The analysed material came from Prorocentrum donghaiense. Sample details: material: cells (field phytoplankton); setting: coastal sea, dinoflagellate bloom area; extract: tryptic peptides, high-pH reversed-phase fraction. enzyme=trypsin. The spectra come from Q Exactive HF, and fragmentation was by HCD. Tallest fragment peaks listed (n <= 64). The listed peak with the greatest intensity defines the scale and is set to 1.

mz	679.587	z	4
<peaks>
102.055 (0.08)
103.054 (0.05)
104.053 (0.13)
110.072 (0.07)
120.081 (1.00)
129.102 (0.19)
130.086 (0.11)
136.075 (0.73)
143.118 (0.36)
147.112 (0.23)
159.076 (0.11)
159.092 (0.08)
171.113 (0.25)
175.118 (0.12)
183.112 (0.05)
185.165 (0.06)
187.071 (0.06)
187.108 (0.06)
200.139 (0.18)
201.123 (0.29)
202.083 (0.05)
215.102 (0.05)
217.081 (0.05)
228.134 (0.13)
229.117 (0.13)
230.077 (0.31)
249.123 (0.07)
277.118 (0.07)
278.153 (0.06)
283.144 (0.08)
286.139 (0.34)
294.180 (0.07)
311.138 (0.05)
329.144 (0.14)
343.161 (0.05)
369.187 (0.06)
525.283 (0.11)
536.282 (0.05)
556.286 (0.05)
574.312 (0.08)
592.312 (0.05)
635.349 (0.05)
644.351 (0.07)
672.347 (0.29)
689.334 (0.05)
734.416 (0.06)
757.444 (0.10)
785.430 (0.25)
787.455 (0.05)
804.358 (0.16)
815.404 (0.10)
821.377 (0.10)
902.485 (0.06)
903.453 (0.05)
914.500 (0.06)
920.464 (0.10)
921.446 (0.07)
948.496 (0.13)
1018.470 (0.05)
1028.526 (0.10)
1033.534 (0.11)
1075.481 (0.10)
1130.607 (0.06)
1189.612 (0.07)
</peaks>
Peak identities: y1 (175.118), y4 (574.312), y5 (689.334), y6 (804.358), y8 (1018.470), y9 (1075.481), b2 (171.113), b3 (286.139), a2 (143.118), PTISH internal (536.282), PTISHV internal (635.349), imm(M) (104.053), imm(H) (110.072), imm(Y) (136.075)
Peptide candidates:
1) GLDIPTISHVVVYDMGDVDDYVHR [90%]
Modifications: none; Formula: C120H183N31O39S; Theoretical neutral mass: 2714.3010 Da; Intensity explained: 30%